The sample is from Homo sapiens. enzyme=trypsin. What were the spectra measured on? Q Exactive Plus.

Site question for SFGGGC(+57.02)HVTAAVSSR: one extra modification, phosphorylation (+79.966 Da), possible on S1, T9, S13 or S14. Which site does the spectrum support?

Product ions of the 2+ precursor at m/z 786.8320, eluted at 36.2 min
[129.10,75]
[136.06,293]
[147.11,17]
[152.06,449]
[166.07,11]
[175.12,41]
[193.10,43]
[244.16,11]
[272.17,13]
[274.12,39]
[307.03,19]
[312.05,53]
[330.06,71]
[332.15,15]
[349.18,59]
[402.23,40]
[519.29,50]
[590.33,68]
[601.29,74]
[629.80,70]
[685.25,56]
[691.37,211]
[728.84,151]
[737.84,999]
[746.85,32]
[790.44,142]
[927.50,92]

Site = S1; peptide = S(+79.97)FGGGC(+57.02)HVTAAVSSR. A fit to y7 at 691.37, y8 at 790.44 and y9 at 927.50 is obtained with S1 and not with T9. When tested against y7 at 691.37, y8 at 790.44 and y9 at 927.50, the placement at S1 holds and the placement at S13 does not. The signal assigned to y7 at 691.37, y8 at 790.44 and y9 at 927.50 is compatible with S1 and not with S14.

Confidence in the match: near certain, 99%
Matched peaks:
ion	m/z
y1	175.12
y3	349.18
y5	519.29
y6	590.33
y7	691.37
y8	790.44
y9	927.50
y12 2+	601.29
y13 2+	629.80
y3-NH3	332.15
b3-H3PO4	274.12
b7-H3PO4	685.25
precursor-H3PO4 2+	737.84